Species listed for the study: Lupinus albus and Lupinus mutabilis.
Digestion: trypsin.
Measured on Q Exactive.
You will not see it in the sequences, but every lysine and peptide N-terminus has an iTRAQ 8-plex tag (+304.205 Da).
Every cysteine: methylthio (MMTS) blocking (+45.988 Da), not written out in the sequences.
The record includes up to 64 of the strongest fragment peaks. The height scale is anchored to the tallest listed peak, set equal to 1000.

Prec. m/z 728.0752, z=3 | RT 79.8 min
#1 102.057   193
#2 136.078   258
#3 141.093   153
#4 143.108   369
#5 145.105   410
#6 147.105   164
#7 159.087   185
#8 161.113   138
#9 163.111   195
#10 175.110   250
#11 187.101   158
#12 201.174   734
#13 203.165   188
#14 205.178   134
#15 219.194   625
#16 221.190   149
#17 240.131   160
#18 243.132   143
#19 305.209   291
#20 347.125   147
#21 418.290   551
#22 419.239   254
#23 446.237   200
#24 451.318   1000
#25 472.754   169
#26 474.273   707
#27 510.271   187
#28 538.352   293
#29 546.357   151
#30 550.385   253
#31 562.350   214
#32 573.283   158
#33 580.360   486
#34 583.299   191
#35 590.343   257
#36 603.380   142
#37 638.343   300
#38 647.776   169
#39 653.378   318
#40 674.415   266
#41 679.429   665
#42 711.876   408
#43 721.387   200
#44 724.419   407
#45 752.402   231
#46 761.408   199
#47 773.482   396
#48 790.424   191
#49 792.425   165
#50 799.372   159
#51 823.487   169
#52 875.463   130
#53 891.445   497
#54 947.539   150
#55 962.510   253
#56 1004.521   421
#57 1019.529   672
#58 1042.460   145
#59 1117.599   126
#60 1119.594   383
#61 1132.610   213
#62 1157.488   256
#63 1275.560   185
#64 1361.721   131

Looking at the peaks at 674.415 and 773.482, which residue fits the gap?
The spacing of 99.067 matches valine (V), whose residue mass is 99.068.

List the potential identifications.
LGQAVSGGELELADSK
ID confidence: firm

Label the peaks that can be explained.
451.32 y1, 538.35 y2, 603.38 b3, 653.38 y3, 674.42 b4, 724.42 y4, 773.48 b5, 790.42 y13++